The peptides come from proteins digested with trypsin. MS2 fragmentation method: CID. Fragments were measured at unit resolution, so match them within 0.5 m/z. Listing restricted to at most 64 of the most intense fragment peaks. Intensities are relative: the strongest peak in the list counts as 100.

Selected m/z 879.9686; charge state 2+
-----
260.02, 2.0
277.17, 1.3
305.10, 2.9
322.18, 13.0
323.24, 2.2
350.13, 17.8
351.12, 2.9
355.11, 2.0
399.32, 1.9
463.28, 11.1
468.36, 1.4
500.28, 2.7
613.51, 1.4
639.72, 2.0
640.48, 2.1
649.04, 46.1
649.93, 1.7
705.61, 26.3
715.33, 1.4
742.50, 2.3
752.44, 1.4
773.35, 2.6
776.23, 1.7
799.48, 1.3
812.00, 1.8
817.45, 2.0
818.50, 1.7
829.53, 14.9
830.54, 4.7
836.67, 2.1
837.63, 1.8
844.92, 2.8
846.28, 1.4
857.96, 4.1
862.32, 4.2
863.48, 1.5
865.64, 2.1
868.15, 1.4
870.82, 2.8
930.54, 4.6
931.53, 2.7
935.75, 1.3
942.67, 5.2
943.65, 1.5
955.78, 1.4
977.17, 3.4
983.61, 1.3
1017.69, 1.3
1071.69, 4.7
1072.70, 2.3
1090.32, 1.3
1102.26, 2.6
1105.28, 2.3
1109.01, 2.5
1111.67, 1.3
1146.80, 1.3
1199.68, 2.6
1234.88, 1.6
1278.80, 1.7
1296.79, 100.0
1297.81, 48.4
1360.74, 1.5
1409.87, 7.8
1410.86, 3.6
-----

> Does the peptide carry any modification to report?
Yes. The peptide carries the following: a heavy SILAC label on R14.

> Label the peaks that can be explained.
399.32 = y3 +LTR(+10), 500.28 = y4 +T, 742.50 = y6 +EL, 829.53 = y7 +S, 942.67 = y8 +I, 1071.69 = y9 +E, 1199.68 = y10 +Q, 1296.79 = y11 +P, 649.04 = y11(2+), 1409.87 = y12 +I, 705.61 = y12(2+), 350.13 = b2 +WY, 463.28 = b3 +I, 930.54 = b7, 1360.74 = b11, 322.18 = a2, 351.12 = b2 isotope, 830.54 = y7 isotope, 931.53 = b7 isotope, 943.65 = y8 isotope, 1072.70 = y9 isotope, 1297.81 = y11 isotope, 1410.86 = y12 isotope

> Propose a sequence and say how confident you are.
WYIPQEISELTLTR(+10)
Match confidence: high
Other contenders: none found

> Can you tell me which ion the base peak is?
m/z 1296.79 = y11; the last 11 residues (PQEISELTLTR), charge 1+.